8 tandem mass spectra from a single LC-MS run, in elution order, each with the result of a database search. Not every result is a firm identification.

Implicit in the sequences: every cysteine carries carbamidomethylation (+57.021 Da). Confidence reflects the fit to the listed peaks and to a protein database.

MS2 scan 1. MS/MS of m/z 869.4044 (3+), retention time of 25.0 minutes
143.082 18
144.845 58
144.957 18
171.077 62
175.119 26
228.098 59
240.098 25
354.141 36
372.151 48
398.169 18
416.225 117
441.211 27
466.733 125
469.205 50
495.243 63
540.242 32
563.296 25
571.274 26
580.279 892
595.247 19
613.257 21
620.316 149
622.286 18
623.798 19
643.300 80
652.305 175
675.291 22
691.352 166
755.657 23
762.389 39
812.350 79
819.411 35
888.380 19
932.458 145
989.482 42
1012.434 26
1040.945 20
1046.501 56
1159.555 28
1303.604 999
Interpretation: not identified
Neutral mass: 2605.191 Da

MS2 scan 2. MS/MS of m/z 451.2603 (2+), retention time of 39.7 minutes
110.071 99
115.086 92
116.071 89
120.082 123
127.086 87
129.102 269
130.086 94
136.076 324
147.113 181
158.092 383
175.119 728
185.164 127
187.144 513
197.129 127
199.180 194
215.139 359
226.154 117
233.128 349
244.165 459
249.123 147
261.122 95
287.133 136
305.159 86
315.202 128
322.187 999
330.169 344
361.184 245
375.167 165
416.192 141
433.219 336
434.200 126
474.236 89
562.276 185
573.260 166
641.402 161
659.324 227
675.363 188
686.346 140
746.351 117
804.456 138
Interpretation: PYNVLAPK
Confidence in the match: very strong
Monoisotopic mass: 900.5069 Da
Matched intensity: 28%
Bonds covered: 7 of 7
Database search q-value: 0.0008
Taxon: Homo sapiens
Neutral mass: 900.506 Da
Residues the ladder does not order: none
Fragment ions: 147.11 y1, 244.17 y2, 315.20 y3, 641.40 y6, 804.46 y7, 261.12 b2, 375.17 b3, 474.24 b4, 129.10 y1-H2O, 130.09 y1-NH3, 226.15 y2-H2O, 233.13 a2, 136.08 Y immonium

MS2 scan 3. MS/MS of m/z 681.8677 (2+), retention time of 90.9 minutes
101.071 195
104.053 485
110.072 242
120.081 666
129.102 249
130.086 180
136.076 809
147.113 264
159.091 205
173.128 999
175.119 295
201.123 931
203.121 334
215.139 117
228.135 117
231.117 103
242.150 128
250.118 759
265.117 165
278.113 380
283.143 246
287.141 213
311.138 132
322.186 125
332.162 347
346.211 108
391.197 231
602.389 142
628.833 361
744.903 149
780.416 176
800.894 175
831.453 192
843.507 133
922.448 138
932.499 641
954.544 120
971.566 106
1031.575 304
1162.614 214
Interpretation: SLMVTNDGATILK
Confidence in the match: very strong
Monoisotopic mass: 1361.7225 Da
Matched intensity: 42%
Bonds covered: 6 of 12
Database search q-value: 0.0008
Taxon: Homo sapiens
Neutral mass: 1361.721 Da
Residues the ladder does not order: S1-L2, N6-D7, G8-L12
Fragment ions: 147.11 y1, 602.39 y6, 831.45 y8, 932.50 y9, 1031.58 y10, 1162.61 y11, 201.12 b2, 332.16 b3, 129.10 y1-H2O, 130.09 y1-NH3, 173.13 a2, 104.05 M immonium

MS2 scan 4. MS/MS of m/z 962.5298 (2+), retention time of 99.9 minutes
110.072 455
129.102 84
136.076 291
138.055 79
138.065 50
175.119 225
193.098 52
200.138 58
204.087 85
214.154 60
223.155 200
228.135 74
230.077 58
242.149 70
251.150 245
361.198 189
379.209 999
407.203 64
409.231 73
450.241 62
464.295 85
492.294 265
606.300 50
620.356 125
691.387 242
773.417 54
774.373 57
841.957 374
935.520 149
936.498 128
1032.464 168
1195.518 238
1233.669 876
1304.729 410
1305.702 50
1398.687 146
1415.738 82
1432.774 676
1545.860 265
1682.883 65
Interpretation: LQHIQAPLSWELVRPH
Confidence in the match: strong
Monoisotopic mass: 1923.0479 Da
Matched intensity: 75%
Bonds covered: 7 of 15
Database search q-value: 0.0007
Taxon: Homo sapiens
Neutral mass: 1923.045 Da
Residues the ladder does not order: L1-Q2, P7-S9, W10-V13, R14-H16
Fragment ions: 409.23 y3, 936.50 y7, 1233.67 y10, 1304.73 y11, 1432.77 y12, 1545.86 y13, 773.42 y13++, 1682.88 y14, 841.96 y14++, 242.15 b2, 379.21 b3, 492.29 b4, 620.36 b5, 691.39 b6, 138.07 y1-H2O, 1415.74 y12-NH3, 361.20 b3-H2O, 214.15 a2, 464.30 a4, 223.16 int(HI-CO), 251.15 int(HI), 110.07 H immonium

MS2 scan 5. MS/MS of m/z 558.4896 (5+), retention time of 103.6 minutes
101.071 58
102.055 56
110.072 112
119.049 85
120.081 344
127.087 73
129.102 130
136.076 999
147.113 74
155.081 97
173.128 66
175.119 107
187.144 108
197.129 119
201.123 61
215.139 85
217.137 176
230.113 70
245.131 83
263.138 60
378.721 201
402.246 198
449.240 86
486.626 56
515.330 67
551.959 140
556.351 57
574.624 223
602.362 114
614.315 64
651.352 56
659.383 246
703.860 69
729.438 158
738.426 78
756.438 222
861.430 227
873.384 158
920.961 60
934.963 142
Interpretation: GPLQHHNLLVCHVTDFYPGSIQVR picked at isotope +1
Confidence in the match: strong
Monoisotopic mass: 2786.4075 Da
Matched intensity: 68%
Bonds covered: 11 of 23
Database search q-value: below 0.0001
Taxon: Homo sapiens
Neutral mass: 2787.412 Da (M+1 peak)
Residues the ladder does not order: G1-P2, L3-L8, L9-H12, V13-D15, Q22-V23
Fragment ions: 175.12 y1, 402.25 y3, 515.33 y4, 602.36 y5, 659.38 y6, 756.44 y7, 378.72 y7++, 155.08 b2, 449.24 b8++, 703.86 b12++, 861.43 b15++, 574.62 b15+++, 934.96 b16++, 738.43 y7-H2O, 127.09 a2, 173.13 int(VT-CO), 201.12 int(VT), 101.07 Q immonium, 110.07 H immonium, 120.08 F immonium, 136.08 Y immonium

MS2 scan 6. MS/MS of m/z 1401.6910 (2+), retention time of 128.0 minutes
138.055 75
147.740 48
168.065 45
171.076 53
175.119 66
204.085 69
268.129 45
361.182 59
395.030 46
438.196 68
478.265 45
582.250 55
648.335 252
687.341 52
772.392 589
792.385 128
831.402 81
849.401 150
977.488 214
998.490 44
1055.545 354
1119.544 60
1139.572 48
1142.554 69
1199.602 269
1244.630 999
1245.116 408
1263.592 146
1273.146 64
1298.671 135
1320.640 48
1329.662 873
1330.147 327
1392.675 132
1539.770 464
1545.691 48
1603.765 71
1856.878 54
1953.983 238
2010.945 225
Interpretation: GSP[Oxidation]GPP[Oxidation]GPIGPP[Oxidation]GFP[Oxidation]GAVGSP[Oxidation]GLP[Oxidation]GLQGER
Confidence in the match: moderate
Neutral mass: 2801.367 Da
Fragment ions: 175.12 y1, 361.18 y3, 772.39 y7, 1055.55 y10, 1199.60 y12, 1298.67 y13, 1539.77 y16, 1856.88 y19, 1953.98 y20, 977.49 y20++, 1139.57 y24++, 1244.63 y26++, 1273.15 y27++, 1329.66 y28++, 582.25 b7, 792.39 b9, 849.40 b10, 1263.59 b14, 1603.77 b18, 1320.64 y28-H2O++, 831.40 b10-H2O, 1392.68 p-H2O++, 171.08 int(P[Oxidation]G), 268.13 int(P[Oxidation]GP), 438.20 int(P[Oxidation]GPP[Oxidation]G), 478.27 int(PP[Oxidation]GPI)

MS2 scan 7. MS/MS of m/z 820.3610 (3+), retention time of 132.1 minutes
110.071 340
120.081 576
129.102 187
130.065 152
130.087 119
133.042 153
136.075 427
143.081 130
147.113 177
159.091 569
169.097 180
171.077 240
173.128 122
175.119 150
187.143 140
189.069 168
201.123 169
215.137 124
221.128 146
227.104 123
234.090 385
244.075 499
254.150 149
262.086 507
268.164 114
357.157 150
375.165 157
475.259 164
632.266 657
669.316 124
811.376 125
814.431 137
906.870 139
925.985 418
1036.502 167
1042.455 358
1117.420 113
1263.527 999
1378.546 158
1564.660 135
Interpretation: CTITGLTFWDPSCEAEDRGDK picked at isotope +1
Confidence in the match: strong
Monoisotopic mass: 2457.0577 Da
Matched intensity: 63%
Bonds covered: 8 of 20
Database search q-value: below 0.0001
Taxon: Homo sapiens
Neutral mass: 2458.061 Da (M+1 peak)
Residues the ladder does not order: C1-T2, T4-L6, T7-F8, P11-D17, R18-D20
Fragment ions: 147.11 y1, 475.26 y4, 1263.53 y11, 632.27 y11++, 1378.55 y12, 1564.66 y13, 906.87 y15++, 1042.46 y18++, 262.09 b2, 375.17 b3, 129.10 y1-H2O, 130.09 y1-NH3, 244.08 b2-H2O, 357.16 b3-H2O, 133.04 a1, 234.09 a2, 187.14 int(TI-CO), 215.14 int(TI), 120.08 F immonium, 159.09 W immonium

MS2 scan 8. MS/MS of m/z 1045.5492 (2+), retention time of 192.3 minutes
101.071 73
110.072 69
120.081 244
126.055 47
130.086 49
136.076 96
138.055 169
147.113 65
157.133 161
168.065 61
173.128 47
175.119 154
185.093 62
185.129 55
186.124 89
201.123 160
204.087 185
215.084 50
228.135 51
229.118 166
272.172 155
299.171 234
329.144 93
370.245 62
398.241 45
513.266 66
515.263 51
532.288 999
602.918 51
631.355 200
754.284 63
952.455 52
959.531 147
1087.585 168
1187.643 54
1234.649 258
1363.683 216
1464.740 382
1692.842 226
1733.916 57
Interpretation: ALNVDLTEFQTNLVPYPR
Confidence in the match: very strong
Monoisotopic mass: 2089.0844 Da
Matched intensity: 79%
Bonds covered: 13 of 17
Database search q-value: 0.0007
Neutral mass: 2089.084 Da
Residues the ladder does not order: A1-L2, T11-L13, P15-Y16
Fragment ions: 175.12 y1, 272.17 y2, 532.29 y4, 631.36 y5, 959.53 y8, 1087.59 y9, 1234.65 y10, 1363.68 y11, 1464.74 y12, 1692.84 y14, 185.13 b2, 299.17 b3, 398.24 b4, 513.27 b5, 515.26 y4-NH3, 157.13 a2, 370.25 a4, 201.12 int(DL-CO), 228.14 int(LN), 229.12 int(DL), 329.14 int(NVD), 101.07 Q immonium, 120.08 F immonium, 136.08 Y immonium

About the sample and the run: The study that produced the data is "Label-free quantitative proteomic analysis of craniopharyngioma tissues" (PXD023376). In terms of species, the sample is from Homo sapiens. Label-free proteomic comparison of the two craniopharyngioma subtypes, adamantinomatous (ACP) and papillary (PCP), using frozen tumor tissue. Six ACP and six PCP tumors were each analysed by single-run LC-MS/MS to find subtype-associated protein changes. Cleavage enzyme: trypsin. Instrument: Q Exactive Plus; fragmentation: HCD.